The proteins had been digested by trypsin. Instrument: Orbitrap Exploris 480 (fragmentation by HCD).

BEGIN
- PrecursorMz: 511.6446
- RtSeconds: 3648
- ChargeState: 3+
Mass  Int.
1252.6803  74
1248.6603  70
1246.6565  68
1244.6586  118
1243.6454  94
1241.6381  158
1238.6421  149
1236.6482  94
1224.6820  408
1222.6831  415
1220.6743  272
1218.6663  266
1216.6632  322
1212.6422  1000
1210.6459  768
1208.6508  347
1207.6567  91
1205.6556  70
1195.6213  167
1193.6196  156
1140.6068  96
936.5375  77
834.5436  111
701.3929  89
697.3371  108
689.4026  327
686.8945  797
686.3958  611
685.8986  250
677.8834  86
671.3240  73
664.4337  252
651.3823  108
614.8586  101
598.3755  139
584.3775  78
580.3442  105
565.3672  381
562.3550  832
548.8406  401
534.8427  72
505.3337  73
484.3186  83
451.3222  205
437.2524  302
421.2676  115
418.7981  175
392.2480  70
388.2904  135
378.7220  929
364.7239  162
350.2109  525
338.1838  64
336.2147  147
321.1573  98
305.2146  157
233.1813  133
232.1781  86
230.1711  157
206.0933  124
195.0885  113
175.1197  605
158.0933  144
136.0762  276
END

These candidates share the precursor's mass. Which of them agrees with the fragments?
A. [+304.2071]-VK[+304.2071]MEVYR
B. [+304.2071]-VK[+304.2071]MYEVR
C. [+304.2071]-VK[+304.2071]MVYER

Select A ([+304.2071]-VK[+304.2071]MEVYR).

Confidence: very strong, 98%
Assignments:
m/z 136.0762: Y immonium
m/z 158.0933: y1-NH3
m/z 175.1197: y1
m/z 305.2146: whole tag
m/z 321.1573: y2-NH3
m/z 338.1838: y2
m/z 418.7981: b2++
m/z 437.2524: y3
m/z 484.3186: b3++
m/z 548.8406: b4++
m/z 598.3755: b5++
m/z 697.3371: y5